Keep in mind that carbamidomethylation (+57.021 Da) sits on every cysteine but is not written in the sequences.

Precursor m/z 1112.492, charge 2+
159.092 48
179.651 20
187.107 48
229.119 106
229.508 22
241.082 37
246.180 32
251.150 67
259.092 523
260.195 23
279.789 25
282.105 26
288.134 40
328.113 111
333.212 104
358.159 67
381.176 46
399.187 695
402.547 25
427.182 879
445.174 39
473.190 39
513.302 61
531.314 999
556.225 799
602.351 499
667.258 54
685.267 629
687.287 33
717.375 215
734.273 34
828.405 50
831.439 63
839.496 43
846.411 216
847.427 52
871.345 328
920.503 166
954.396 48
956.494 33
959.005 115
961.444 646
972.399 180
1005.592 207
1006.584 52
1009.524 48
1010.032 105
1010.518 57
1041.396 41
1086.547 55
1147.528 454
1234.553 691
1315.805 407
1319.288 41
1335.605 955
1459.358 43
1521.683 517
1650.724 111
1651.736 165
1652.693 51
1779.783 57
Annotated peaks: 246.180 -> y2, 333.212 -> y3, 531.314 -> y5, 602.351 -> y6, 717.375 -> y7, 846.411 -> y8, 961.444 -> y9, 1147.528 -> y10, 1234.553 -> y11, 1335.605 -> y12, 1521.683 -> y13, 1650.724 -> y14, 1779.783 -> y15, 513.302 -> y5-H2O, 828.405 -> y8-H2O, 328.113 -> b3-NH3, 427.182 -> b4-NH3, 556.225 -> b5-NH3, 685.267 -> b6-NH3, 871.345 -> b7-NH3, 972.399 -> b8-NH3, 187.107 -> SV internal, 229.119 -> VE internal, 241.082 -> EE-H2O internal, 259.092 -> EE internal, 288.134 -> WT internal, 358.159 -> VEE internal, 445.174 -> EEW internal, 473.190 -> DVEE internal, 159.092 -> immonium W, 1651.736 -> y14 13C
Top candidate: QTDVEEWTSWDEDAPTSVK isolated at M+1
Probability: 0.90
Molecular formula: C96H139N23O38; Theoretical neutral mass: 2221.9651 Da; Matched intensity: 78%; Bonds covered: 13 of 18; Organism: Homo sapiens; Measured neutral mass: 2222.969 Da (M+1 peak); Stretches of unproven order: Q1-V4, P15-T16, V18-K19

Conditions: Organism: Homo sapiens. Sample details: run type: fraction series; strain: MHCC97H; material: cells; health: hepatocellular carcinoma; method: Q Exactive, data-dependent LC-MS/MS; fraction: fraction 20. Spectra were acquired by HCD fragmentation.